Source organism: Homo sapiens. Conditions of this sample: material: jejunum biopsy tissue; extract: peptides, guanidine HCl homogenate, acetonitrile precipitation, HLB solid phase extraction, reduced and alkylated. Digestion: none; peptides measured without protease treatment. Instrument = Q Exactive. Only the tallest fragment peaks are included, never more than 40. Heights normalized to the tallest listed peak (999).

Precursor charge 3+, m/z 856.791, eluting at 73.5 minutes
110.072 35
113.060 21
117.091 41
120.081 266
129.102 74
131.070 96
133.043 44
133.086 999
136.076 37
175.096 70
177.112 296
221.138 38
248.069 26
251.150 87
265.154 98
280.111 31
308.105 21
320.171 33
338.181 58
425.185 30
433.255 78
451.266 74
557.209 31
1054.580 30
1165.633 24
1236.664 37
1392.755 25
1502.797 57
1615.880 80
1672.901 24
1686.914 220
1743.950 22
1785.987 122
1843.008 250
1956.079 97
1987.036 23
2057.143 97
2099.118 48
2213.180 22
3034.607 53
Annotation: y2+ +FV = 265.154 | y3+ +C(+57.02) = 425.185 | b2+ +IH = 251.150 | b3+ +S = 338.181 | b4+ +L = 451.266 | b14+ = 1502.797 | b15+ +L = 1615.880 | b16+ +A = 1686.914 | b17+ +V = 1785.987 | b18+ +G = 1843.008 | b19+ +L = 1956.079 | b20+ +T = 2057.143 | y21-H2O+ = 2213.180 | b3-H2O+ = 320.171 | b4-H2O+ = 433.255 | internal SC(+57.02) = 248.069 | internal C(+57.02)F-CO = 280.111 | internal C(+57.02)F = 308.105 | imm(H) = 110.072 | imm(F) = 120.081 | imm(C(cam)) = 133.043
Best hit: IHSLPPEGKLGIMELAVGLTSC(+57.02)FV
Assignment confidence: 0.99
Runners-up: -
Elemental formula: C116H190N28O33S2
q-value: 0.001
Protein match: Cytochrome c oxidase subunit 8A, mitochondrial (COX8A, P10176)
Protein positions: 26-49
Order not shown by the fragments: I1-H2, P5-E14, F23-V24